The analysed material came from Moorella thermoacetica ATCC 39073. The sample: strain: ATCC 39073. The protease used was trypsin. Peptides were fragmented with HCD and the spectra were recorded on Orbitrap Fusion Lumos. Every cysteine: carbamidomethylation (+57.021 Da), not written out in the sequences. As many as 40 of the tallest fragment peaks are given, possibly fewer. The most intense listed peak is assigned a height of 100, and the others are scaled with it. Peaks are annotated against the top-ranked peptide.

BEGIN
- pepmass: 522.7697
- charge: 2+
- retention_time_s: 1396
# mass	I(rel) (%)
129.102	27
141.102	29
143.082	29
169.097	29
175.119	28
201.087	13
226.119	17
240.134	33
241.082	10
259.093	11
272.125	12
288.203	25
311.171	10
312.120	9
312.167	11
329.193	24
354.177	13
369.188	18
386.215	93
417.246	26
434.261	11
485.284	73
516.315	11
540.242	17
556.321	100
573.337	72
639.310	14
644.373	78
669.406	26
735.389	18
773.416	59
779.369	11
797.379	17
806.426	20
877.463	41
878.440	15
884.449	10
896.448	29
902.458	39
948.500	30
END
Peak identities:
- y1, 175.119
- y2, 288.203
- y3, 417.246
- y4, 516.315
- y5, 573.337
- y6, 644.373
- y7, 773.416
- y8, 902.458
- b2, 143.082
- b3, 272.125
- y8-H2O, 884.449
Interpretation: AAEEAGVEIR, probability 0.99
Monoisotopic mass: 1043.5247 Da; Intensity explained: 34%
Probable second peptide in the scan: EKPQQGEVIAVGPGR, charge 3, m/z 522.29; its peaks: y3 329.193, y4 386.215, y5 485.284, y6 556.321, y7 669.406, b7 797.379, b8 896.448